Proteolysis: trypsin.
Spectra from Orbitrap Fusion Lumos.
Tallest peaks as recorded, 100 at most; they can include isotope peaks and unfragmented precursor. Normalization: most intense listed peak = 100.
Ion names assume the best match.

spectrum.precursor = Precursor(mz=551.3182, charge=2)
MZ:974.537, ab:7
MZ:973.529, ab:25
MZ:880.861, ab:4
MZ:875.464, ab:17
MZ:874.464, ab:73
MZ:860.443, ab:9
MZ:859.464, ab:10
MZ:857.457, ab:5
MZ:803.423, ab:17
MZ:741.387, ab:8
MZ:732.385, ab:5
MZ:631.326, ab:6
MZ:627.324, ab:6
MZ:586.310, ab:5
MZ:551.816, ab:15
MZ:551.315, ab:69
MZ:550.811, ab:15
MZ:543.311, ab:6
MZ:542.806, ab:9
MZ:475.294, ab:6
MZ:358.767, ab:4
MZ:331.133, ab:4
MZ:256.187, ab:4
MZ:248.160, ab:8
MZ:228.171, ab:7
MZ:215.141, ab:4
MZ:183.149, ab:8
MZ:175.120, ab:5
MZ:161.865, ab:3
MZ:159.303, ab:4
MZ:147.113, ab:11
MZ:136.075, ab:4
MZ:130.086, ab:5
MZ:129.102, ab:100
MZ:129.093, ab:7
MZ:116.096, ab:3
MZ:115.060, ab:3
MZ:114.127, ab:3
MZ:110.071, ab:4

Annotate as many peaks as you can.
y(1)-H2O	129.102
y(1)-NH3	130.086
y(1)	147.113
int. LT	215.141
b(2)	228.171
y(2)	248.160
y(4)	475.294
precursor-NH3^2	542.806
precursor-NH3^2 M+1	543.311
precursor^2	551.315
precursor^2 M+1	551.816
y(6)	732.385
b(7)	741.387
y(7)	803.423
y(8)	874.464
y(8) M+1	875.464
y(9)	973.529
y(9) M+1	974.537

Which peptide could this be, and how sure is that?
KVAAEQNLTK - 99%